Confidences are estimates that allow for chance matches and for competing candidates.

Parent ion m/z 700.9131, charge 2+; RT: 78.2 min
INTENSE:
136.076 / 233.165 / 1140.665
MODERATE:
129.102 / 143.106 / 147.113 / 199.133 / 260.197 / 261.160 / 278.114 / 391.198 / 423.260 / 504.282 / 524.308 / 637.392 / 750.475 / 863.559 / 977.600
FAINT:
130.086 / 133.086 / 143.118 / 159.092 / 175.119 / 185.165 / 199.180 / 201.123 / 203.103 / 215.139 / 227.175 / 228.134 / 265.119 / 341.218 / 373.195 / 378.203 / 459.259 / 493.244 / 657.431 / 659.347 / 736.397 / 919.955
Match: FIYNLLITYLK
How sure: near certain, 99%
Formula: C71H109N13O16
Theoretical neutral mass: 1399.8115 Da
Precursor error: +0.1 ppm
Bond coverage: 9 of 10
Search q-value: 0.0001
Precursor neutral mass: 1399.812 Da
Order taken from the database: F1-I2
Interpreted peaks:
- 129.102: y1-H2O
- 130.086: y1-NH3
- 136.076: immonium Y
- 147.113: y1
- 199.180: int(LL-CO)
- 215.139: int(IT)
- 227.175: int(LL)
- 228.134: int(NL)
- 233.165: a2
- 260.197: y2
- 261.160: b2
- 265.119: int(TY)
- 278.114: int(YN)
- 341.218: int(NLL)
- 378.203: int(ITY)
- 391.198: int(IYN)
- 423.260: y3
- 504.282: int(IYNL)
- 524.308: y4
- 637.392: y5
- 750.475: y6
- 863.559: y7
- 977.600: y8
- 1140.665: y9

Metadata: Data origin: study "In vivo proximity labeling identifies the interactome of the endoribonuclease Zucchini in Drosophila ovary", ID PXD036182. The sample was sourced from Drosophila melanogaster. Experimental condition: material: ovary; genotype: transgenic Zucchini-TurboID; treatment: bait: Zucchini-TurboID; extract: streptavidin-enriched biotinylated peptides. The protease here was trypsin. MS2 spectra: HCD, acquired on Orbitrap Eclipse.